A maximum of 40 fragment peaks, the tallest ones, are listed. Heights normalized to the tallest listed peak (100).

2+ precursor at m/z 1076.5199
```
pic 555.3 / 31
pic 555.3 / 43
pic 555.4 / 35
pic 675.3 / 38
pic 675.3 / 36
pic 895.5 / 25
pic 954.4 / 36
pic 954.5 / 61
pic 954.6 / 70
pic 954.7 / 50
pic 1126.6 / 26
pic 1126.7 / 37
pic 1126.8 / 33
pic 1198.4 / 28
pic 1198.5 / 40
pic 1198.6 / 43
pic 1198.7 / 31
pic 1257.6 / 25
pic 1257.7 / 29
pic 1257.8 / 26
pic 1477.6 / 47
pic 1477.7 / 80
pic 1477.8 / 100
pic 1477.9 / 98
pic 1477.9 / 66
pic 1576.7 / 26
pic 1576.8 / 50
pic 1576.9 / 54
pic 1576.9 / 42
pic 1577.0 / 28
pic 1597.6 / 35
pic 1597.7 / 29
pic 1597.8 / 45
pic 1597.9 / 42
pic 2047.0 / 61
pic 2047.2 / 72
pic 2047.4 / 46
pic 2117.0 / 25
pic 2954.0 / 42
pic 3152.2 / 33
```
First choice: (pyro)-QNNHVVGYMGDGINDAPVLR
Match confidence: 90%
Modifications: cyclisation to pyroglutamate on the N-terminus; Matched intensity: 27%; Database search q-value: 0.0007; Protein: Magnesium-transporting ATPase, P-type 1 (mgtA, A0AAE2EIL2); Position in protein: 659-678; Measured neutral mass: 2151.025 Da
Ions assigned: 555.3 [y5], 675.3 [b6], 895.5 [b8], 954.6 [y9], 1126.7 [y11], 1198.6 [b11], 1257.7 [y12], 1477.8 [y14], 1576.9 [y15], 1597.8 [b15]

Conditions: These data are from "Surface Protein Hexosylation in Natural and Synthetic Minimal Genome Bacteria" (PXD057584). The study covers Mycoplasmoides genitalium G37 and Mycoplasma mycoides subsp. capri str. GM12. Sample conditions: strain: JCVI-Syn3A; material: membrane-enriched cell fraction; genotype: synthetic minimal genome; medium: SP4 medium with 3 mg/mL maltose; time: stationary phase; extract: trypsin/Lys-C digest, C18 cleanup. The digesting enzyme was trypsin. Instrument = LTQ Orbitrap Velos Pro. Fragment m/z values are accurate only to about 0.5.